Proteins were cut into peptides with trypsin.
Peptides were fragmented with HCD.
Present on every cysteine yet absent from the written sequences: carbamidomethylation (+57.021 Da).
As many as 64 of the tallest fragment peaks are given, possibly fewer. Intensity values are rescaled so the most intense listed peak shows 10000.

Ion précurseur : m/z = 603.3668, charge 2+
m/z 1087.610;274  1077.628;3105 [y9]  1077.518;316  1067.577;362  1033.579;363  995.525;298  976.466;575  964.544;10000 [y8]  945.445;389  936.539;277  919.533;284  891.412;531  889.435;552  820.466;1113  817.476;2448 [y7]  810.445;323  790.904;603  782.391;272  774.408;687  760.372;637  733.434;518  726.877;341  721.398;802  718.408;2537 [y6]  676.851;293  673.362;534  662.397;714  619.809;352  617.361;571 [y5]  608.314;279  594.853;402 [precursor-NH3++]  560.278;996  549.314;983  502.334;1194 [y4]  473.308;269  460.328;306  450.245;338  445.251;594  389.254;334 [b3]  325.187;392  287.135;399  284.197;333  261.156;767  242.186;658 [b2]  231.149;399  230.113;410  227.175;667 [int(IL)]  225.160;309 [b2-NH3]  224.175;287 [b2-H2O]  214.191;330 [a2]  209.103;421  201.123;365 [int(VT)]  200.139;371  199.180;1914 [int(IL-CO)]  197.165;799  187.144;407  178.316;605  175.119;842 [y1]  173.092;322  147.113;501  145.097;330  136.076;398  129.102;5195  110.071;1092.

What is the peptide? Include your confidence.
KIFVTDTILR
P(correct): 0.99

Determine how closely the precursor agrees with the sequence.
Calculated m/z 603.3663 implies an error of +0.9 ppm.

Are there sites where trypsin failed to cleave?
Missed after K1; count 1.

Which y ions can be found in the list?
y1, y4, y5, y6, y7, y8 and y9.